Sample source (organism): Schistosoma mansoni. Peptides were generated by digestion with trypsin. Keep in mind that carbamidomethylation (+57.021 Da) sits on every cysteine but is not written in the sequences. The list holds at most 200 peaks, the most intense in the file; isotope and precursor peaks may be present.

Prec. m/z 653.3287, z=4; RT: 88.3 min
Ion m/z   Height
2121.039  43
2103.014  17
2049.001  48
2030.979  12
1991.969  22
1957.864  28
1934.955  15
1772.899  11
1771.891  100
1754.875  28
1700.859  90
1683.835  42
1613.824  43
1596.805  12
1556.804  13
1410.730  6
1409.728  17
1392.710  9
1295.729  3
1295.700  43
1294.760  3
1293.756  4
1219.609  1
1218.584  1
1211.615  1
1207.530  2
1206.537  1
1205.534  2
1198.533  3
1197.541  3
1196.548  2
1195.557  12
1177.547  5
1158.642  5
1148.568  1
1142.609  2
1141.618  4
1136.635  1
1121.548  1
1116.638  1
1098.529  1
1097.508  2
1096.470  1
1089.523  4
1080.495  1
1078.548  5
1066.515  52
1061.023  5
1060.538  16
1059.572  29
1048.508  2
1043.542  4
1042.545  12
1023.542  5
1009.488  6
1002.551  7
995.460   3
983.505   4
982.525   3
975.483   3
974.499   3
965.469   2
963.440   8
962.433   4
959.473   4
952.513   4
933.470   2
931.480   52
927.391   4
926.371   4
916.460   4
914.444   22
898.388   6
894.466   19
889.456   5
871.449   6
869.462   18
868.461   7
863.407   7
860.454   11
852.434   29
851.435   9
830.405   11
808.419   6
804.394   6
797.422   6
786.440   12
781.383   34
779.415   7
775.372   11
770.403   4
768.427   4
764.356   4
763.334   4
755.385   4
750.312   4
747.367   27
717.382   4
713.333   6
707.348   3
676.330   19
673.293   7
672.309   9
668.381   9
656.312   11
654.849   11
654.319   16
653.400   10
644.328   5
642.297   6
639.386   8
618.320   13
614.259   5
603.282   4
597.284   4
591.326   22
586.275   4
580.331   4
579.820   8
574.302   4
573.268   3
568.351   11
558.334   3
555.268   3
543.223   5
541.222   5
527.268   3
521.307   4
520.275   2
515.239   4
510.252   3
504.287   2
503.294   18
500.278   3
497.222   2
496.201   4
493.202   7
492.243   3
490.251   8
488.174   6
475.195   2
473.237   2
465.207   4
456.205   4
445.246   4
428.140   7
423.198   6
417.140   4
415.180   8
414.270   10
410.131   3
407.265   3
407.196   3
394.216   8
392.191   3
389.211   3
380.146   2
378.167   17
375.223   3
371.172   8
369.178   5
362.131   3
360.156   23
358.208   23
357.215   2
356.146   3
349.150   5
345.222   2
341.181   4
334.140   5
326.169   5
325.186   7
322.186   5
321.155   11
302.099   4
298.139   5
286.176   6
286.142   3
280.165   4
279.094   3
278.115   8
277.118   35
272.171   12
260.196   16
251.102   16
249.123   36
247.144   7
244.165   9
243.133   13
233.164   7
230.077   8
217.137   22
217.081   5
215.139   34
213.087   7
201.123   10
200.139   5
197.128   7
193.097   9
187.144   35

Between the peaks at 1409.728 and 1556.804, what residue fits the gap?
The residue mass of phenylalanine (F) is 147.068, which matches the gap of 147.076.

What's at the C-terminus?
R (arginine).

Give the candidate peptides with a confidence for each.
FETLAGGYASGFNHVKPNEYRPR
Confidence: very high

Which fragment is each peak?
{"272.171": "y2", "591.326": "y4", "931.480": "y7", "1059.572": "y8", "1158.642": "y9", "579.820": "y9²⁺", "1295.700": "y10", "1409.728": "y11", "1556.804": "y12", "1613.824": "y13", "1700.859": "y14", "1771.891": "y15", "1934.955": "y16", "1991.969": "y17", "2049.001": "y18", "1060.538": "y19²⁺", "707.348": "y19³⁺", "277.118": "b2", "378.167": "b3", "676.330": "b7", "1218.584": "b22²⁺", "574.302": "y4-NH3", "914.444": "y7-NH3", "1042.545": "y8-NH3", "1141.618": "y9-NH3", "1392.710": "y11-NH3", "770.403": "y12-NH3²⁺", "1596.805": "y13-NH3", "1683.835": "y14-NH3", "1754.875": "y15-NH3", "959.473": "y16-NH3²⁺", "2030.979": "y18-H2O", "2103.014": "y19-NH3", "360.156": "b3-H2O", "473.237": "b4-H2O", "249.123": "a2", "187.144": "int TL-CO", "197.128": "int TL-H2O", "215.139": "int TL", "278.115": "int GGY", "286.176": "int TLA", "349.150": "int AGGY", "1043.542": "y8-NH3 13C", "1410.730": "y11 13C", "1772.899": "y15 13C"}